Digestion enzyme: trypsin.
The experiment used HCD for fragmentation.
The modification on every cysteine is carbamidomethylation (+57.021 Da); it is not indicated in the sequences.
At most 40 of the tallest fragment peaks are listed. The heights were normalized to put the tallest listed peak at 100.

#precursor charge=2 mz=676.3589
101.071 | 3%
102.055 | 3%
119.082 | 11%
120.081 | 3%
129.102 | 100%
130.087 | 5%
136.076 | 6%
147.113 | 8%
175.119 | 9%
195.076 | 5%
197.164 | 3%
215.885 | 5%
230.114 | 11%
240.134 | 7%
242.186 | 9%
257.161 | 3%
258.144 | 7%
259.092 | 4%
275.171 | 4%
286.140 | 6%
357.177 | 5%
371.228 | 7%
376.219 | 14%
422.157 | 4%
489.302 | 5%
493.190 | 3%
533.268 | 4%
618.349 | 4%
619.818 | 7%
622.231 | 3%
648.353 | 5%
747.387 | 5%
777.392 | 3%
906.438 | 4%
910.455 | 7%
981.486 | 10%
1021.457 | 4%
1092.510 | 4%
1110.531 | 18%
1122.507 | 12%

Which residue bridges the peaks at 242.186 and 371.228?
The peaks are 129.042 apart, matching glutamate (E) with residue mass 129.043.

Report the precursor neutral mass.
Multiplying (m/z − 1.00728) by 2 gives a neutral mass of 1350.703 Da.

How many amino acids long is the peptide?
11 residues.

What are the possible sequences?
IKEAYEEITQK, 0.99

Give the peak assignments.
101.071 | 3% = immonium Q
102.055 | 3% = immonium E
119.082 | 11% = none
120.081 | 3% = none
129.102 | 100% = y1-H2O
130.087 | 5% = y1-NH3
136.076 | 6% = immonium Y
147.113 | 8% = y1
175.119 | 9% = none
195.076 | 5% = none
197.164 | 3% = none
215.885 | 5% = none
230.114 | 11% = none
240.134 | 7% = none
242.186 | 9% = b2
257.161 | 3% = y2-H2O
258.144 | 7% = y2-NH3
259.092 | 4% = none
275.171 | 4% = y2
286.140 | 6% = none
357.177 | 5% = none
371.228 | 7% = b3
376.219 | 14% = y3
422.157 | 4% = internal YEE
489.302 | 5% = y4
493.190 | 3% = internal EAYE
533.268 | 4% = none
618.349 | 4% = y5
619.818 | 7% = y10(2+)
622.231 | 3% = none
648.353 | 5% = none
747.387 | 5% = y6
777.392 | 3% = none
906.438 | 4% = none
910.455 | 7% = y7
981.486 | 10% = y8
1021.457 | 4% = none
1092.510 | 4% = y9-H2O
1110.531 | 18% = y9
1122.507 | 12% = none
Looks chimeric with: TQTDEEMTLQR/2 at m/z 676.31, with y1 175.12, b2 230.11, y5 648.35, y6 777.39, y7 906.44, y8 1021.46, y9 1122.51